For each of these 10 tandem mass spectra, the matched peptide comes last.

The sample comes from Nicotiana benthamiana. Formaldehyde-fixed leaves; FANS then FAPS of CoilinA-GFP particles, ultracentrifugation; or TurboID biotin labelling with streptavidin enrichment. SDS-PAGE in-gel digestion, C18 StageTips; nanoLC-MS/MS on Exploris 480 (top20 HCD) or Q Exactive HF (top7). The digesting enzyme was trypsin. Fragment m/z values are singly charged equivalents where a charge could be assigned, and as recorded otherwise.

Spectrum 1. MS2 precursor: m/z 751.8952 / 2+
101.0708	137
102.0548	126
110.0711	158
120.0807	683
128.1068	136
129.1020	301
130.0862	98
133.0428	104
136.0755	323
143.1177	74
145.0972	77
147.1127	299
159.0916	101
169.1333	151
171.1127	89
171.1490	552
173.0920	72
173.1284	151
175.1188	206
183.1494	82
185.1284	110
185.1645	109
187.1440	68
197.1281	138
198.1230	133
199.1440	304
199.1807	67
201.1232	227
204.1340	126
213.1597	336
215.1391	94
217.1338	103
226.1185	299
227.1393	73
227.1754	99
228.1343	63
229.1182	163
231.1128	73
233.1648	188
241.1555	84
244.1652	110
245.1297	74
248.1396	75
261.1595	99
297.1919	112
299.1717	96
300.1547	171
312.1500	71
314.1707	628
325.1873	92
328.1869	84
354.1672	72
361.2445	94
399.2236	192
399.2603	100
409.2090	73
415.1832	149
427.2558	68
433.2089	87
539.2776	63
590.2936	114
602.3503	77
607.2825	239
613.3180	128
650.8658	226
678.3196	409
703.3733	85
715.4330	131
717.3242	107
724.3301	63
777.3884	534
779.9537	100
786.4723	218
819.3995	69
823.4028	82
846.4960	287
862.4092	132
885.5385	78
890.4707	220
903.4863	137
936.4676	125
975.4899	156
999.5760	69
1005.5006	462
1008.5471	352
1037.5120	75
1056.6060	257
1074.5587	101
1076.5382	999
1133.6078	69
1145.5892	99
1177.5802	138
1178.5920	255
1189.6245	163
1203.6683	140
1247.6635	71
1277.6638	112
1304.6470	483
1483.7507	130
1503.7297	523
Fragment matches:
ion	m/z
imm(F)	120.08
y1-H2O	129.10
y1	147.11
y11	1056.61
y13++	650.87
y8	786.47
y12	1203.67
y7	715.43
y2	204.13
b7	717.32
y1-NH3	130.09
y9	885.54
y6	602.35
y10	999.58
Best candidate: DSPFGNVALLADVGK, probability 0.90
Calculated mass: 1501.7777 Da
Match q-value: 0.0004
Order not fixed by the main ion series: D1-S2, L10-V13

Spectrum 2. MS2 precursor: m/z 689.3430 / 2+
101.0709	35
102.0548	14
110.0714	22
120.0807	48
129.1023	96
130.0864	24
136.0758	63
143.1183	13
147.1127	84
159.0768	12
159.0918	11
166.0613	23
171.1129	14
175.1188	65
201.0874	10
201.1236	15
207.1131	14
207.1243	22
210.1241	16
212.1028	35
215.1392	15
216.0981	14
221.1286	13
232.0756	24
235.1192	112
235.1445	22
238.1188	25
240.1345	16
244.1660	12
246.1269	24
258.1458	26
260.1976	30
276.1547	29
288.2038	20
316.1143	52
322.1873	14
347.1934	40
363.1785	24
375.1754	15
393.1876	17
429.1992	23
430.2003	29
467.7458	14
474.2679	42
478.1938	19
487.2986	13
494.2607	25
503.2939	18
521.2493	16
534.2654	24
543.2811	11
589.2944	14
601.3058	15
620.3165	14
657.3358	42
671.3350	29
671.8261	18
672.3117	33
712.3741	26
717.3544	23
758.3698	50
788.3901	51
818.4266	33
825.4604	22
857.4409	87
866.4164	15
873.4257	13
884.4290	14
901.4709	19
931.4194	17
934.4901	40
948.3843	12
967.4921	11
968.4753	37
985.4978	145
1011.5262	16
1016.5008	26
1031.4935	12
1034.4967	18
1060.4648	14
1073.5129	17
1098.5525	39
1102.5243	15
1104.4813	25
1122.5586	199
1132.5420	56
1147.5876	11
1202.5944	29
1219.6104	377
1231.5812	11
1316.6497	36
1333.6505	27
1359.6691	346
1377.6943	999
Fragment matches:
ion	m/z
y10	1219.61
y9	1122.56
y8	985.50
y1-H2O	129.10
y7	857.44
y1	147.11
imm(Y)	136.08
y6	758.37
imm(F)	120.08
y3	347.19
y8-NH3	968.48
imm(Q)	101.07
y2	276.15
y10-NH3	1202.59
y2-H2O	258.15
b3-H2O	238.12
y4	494.26
PHQ internal	363.18
y1-NH3	130.09
imm(H)	110.07
b4	393.19
b5	521.25
y10-H2O++	601.31
b4-H2O	375.18
b8-H2O	866.42
b10	1102.52
imm(E)	102.05
b8	884.43
b6	620.32
b2	159.08
b9	1031.49
y8-H2O	967.49
b11	1231.58
Best candidate: GTPHQVTYFAEK, probability 0.99
Calculated mass: 1376.6725 Da
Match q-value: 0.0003
Order not fixed by the main ion series: G1-T2, T7-Y8

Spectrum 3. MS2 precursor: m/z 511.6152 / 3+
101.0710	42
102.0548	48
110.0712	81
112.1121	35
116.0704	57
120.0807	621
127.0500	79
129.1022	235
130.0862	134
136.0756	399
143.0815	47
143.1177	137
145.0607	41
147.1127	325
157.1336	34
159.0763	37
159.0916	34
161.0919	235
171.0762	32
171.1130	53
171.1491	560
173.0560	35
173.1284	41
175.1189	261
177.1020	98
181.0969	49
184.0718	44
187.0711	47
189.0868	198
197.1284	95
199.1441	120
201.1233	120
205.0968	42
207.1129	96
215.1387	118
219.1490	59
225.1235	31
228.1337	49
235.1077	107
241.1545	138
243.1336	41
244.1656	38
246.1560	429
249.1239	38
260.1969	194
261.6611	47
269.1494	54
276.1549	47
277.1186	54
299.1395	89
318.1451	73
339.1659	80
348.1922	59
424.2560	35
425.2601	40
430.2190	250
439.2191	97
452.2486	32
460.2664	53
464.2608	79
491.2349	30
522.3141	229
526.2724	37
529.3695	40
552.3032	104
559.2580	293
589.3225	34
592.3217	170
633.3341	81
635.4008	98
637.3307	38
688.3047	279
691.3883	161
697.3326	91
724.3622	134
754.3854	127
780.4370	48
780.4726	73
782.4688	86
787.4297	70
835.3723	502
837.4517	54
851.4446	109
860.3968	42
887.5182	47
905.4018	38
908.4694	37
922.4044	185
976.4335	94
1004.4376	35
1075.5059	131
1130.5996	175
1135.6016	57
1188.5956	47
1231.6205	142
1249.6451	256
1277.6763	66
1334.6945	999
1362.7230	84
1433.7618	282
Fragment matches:
ion	m/z
y12	1334.69
imm(F)	120.08
a2	171.15
y1	147.11
y13	1433.76
y1-H2O	129.10
y2	260.20
y10	1130.60
y1-NH3	130.09
b2	199.14
y11	1277.68
y8	887.52
imm(Q)	101.07
y5	529.37
b12++	637.33
Best candidate: VVGFDQDKDVAVLK, probability 0.99
Calculated mass: 1531.8246 Da
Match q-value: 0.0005
Order not fixed by the main ion series: D5-Q6, D7-D9, V10-V12

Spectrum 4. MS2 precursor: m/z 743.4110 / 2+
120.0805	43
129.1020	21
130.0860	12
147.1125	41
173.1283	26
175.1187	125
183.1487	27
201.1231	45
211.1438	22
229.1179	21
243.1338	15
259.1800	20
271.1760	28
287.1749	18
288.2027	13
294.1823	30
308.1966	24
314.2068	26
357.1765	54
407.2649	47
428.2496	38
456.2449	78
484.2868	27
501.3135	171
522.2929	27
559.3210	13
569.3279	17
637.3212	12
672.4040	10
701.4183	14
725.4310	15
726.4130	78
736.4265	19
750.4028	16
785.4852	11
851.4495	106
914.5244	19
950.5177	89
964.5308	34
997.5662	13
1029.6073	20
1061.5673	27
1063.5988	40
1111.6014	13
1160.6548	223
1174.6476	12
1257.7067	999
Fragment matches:
ion	m/z
y11	1257.71
y10	1160.65
y7	851.45
y8	950.52
y3	407.26
a2	201.12
imm(F)	120.08
y1	147.11
y9	1063.60
b9	964.53
y2	294.18
PI-CO internal	183.15
y4	522.29
IVT internal	314.21
PPI internal	308.20
PI internal	211.14
b2	229.12
y1-H2O	129.10
b7	736.43
y6	750.40
y1-NH3	130.09
y5	637.32
Best candidate: LDPPIVTLDDLFK, probability 0.99
Calculated mass: 1484.8126 Da
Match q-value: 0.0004
Order not fixed by the main ion series: L1-D2

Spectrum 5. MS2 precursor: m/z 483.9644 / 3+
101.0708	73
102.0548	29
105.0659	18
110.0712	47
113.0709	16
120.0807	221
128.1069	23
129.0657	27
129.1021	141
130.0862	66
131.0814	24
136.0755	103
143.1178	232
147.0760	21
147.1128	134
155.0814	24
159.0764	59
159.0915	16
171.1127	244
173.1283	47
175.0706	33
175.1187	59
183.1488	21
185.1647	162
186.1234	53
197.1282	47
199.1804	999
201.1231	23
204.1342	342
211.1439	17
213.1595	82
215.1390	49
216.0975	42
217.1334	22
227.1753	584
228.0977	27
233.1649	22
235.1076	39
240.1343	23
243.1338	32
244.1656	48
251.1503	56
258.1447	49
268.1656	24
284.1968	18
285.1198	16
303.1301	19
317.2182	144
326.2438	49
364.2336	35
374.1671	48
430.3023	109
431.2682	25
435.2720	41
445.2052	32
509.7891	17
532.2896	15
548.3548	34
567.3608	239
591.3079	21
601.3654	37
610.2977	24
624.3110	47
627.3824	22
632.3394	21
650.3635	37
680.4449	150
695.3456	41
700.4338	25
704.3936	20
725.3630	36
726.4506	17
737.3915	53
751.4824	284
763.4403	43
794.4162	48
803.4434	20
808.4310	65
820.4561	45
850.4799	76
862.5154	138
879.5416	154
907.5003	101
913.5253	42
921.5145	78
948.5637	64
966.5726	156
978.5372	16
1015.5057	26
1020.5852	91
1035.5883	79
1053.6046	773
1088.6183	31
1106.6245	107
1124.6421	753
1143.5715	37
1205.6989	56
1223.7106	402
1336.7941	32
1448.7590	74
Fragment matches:
ion	m/z
a2	199.18
y10	1053.60
y11	1124.64
b2	227.18
y12	1223.71
y2	204.13
y7	751.48
VA internal	171.11
y5	567.36
VA-CO internal	143.12
LV-CO internal	185.16
y9	966.57
y8	879.54
y6	680.44
y3	317.22
y1-H2O	129.10
y8-NH3	862.52
y1	147.11
y4	430.30
y11-H2O	1106.62
b10	1020.59
LV internal	213.16
y10-H2O	1035.59
imm(Q)	101.07
y1-NH3	130.09
y9-H2O	948.56
AS internal	159.08
IH internal	251.15
y12-H2O	1205.70
y2-H2O	186.12
VAS internal	258.14
b3	326.24
ASSQ internal	374.17
imm(H)	110.07
SQ internal	216.10
AIHL internal	435.27
IHL internal	364.23
SS internal	175.07
y13	1336.79
AS-CO internal	131.08
VAS-H2O internal	240.13
SS-CO internal	147.08
SSQ internal	303.13
LVA internal	284.20
SSQ-H2O internal	285.12
Best candidate: LLVASSQAIHLIGK, probability 0.99
Calculated mass: 1448.8715 Da
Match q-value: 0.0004
Order not fixed by the main ion series: none

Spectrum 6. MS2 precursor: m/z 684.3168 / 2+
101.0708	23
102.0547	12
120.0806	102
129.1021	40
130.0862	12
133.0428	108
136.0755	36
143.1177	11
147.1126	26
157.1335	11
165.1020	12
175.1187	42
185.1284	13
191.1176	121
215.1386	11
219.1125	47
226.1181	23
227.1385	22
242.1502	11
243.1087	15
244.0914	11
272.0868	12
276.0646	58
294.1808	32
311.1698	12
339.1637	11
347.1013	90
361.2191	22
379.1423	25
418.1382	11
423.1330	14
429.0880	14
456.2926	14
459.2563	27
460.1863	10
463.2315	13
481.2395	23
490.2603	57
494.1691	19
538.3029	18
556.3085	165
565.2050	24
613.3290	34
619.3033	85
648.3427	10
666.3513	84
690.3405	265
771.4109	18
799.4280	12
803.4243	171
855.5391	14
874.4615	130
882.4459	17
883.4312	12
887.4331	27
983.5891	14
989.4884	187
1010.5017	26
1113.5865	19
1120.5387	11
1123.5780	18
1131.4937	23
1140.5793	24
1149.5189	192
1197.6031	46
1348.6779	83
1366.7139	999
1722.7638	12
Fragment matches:
ion	m/z
y6	690.34
y10	1149.52
y9	989.49
y7	803.42
y8	874.46
a2	191.12
imm(C(cam))	133.04
imm(F)	120.08
C[+57.0215]DA internal	347.10
y5	619.30
y4	490.26
b2	219.11
y1	175.12
b3	379.14
b5	565.21
y3	361.22
b4	494.17
FC[+57.0215]D internal	423.13
imm(E)	102.05
C[+57.0215]DAL internal	460.19
Best candidate: AFC[+57.0215]DALAEESVR, probability 0.99
Calculated mass: 1366.6187 Da
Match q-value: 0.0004
Order not fixed by the main ion series: A1-F2, S10-V11

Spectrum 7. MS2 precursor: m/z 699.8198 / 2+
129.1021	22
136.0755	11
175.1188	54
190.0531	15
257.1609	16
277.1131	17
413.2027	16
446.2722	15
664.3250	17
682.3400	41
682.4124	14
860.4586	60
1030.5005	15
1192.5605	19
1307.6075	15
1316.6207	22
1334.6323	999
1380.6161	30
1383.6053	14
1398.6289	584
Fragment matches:
ion	m/z
parent	1398.63
y7	860.46
y1	175.12
y10-NH3	1192.56
b1	190.05
y4	446.27
imm(Y)	136.08
Best candidate: [+42.0106]-M[+15.9949]YADREEALSR, probability 0.90
Calculated mass: 1397.6245 Da
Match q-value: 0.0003
Order not fixed by the main ion series: Y2-D4, R5-E7, A8-S10

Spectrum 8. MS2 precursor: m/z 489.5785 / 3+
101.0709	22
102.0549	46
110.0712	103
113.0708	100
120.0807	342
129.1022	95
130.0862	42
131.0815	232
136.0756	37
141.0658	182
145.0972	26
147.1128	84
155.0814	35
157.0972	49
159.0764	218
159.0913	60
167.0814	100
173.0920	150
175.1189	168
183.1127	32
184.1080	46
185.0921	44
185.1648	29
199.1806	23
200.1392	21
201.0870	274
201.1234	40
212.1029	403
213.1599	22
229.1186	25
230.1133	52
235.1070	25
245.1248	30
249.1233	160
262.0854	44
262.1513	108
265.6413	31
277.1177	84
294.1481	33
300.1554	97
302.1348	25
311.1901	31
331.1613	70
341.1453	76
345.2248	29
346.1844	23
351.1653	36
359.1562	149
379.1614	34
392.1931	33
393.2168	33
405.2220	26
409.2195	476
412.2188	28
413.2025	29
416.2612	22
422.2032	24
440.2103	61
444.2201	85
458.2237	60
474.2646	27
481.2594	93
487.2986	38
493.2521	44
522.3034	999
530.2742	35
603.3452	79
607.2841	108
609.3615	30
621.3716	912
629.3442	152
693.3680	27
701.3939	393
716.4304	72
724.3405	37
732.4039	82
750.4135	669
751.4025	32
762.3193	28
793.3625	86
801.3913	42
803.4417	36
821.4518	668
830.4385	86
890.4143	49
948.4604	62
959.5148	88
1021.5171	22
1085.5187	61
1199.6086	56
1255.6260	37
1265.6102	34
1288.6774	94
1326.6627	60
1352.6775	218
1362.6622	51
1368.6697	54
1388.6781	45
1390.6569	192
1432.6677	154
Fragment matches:
ion	m/z
b2	212.10
imm(F)	120.08
y12	1352.68
y5	629.34
imm(H)	110.07
y1-H2O	129.10
y12-CH4SO	1288.68
y1	147.11
y8	948.46
y9	1085.52
a2	184.11
y1-NH3	130.09
y7	801.39
y11	1255.63
y4	530.27
y3	393.22
y7-H2O++	392.19
y2	294.15
y4++	265.64
y9-CH4SO	1021.52
Best candidate: NPGLHFGDVHVM[+15.9949]K, probability 0.99
Calculated mass: 1465.7136 Da
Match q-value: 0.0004
Order not fixed by the main ion series: G3-L4, G7-D8

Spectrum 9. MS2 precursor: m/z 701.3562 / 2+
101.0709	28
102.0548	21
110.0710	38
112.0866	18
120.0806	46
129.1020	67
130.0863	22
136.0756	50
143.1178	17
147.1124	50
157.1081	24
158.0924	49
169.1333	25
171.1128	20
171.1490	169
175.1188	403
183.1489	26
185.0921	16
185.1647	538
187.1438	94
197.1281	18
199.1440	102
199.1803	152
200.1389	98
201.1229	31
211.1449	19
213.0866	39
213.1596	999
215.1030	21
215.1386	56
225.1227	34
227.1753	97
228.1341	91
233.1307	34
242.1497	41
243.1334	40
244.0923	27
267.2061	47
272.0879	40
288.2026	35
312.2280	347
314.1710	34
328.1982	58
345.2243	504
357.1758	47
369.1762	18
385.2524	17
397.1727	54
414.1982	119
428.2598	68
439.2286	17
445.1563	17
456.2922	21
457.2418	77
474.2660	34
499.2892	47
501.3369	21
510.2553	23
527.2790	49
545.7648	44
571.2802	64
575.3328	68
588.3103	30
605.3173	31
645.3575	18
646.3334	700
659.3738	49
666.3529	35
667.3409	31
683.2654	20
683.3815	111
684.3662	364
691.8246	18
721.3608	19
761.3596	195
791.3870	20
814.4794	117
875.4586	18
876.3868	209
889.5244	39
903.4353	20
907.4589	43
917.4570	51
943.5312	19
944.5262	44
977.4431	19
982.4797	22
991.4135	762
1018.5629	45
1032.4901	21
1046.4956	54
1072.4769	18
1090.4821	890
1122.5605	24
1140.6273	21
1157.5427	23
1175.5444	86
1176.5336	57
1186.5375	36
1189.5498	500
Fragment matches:
ion	m/z
b2	213.16
y9	1090.48
y8	991.41
y5	646.33
a2	185.16
y10	1189.55
y1	175.12
b3	312.23
y7	876.39
y6	761.36
VV-CO internal	171.15
VV internal	199.14
y1-NH3	158.09
DP internal	213.09
y2	288.20
VVD internal	314.17
y1-H2O	157.11
VD internal	215.10
imm(R-NH3)	112.09
y9-H2O	1072.48
VDDD internal	445.16
DP-CO internal	185.09
Best candidate: VLVVDDDPTC[+57.0215]LR, probability 0.99
Calculated mass: 1400.6970 Da
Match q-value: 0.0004
Order not fixed by the main ion series: V1-L2, P8-C10

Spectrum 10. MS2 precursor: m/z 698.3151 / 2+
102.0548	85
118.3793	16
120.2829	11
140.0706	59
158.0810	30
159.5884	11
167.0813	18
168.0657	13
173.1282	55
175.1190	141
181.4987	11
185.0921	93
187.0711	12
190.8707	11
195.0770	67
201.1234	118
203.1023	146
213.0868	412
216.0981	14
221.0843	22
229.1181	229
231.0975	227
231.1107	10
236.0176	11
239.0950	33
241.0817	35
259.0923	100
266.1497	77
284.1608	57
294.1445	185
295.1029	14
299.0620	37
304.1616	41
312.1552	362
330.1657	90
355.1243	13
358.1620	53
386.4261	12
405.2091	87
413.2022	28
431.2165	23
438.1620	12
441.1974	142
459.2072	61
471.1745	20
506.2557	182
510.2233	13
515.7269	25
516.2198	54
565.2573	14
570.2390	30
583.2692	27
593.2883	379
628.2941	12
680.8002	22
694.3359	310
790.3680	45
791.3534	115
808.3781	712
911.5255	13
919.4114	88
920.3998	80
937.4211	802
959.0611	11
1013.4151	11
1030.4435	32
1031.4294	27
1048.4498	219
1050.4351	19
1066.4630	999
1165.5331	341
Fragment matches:
ion	m/z
y9	1066.46
y8	937.42
y7	808.38
b2-H2O	213.09
y5	593.29
b3-H2O	312.16
y10	1165.53
y6	694.34
VE internal	229.12
b2	231.10
y9-H2O	1048.45
y4	506.26
a2	203.10
b4-H2O	441.20
y1	175.12
TV internal	201.12
y7-NH3	791.35
EE internal	259.09
b3	330.17
y8-H2O	919.41
y3	405.21
a1	102.05
y8-NH3	920.40
b4	459.21
TV-CO internal	173.13
VEE internal	358.16
y7-H2O	790.37
y2	304.16
EE-H2O internal	241.08
b5-H2O	570.24
y10++	583.27
a4	431.22
NT internal	216.10
Best candidate: ETVEENTSTTER, probability 0.99
Calculated mass: 1394.6161 Da
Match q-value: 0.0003
Order not fixed by the main ion series: E1-T2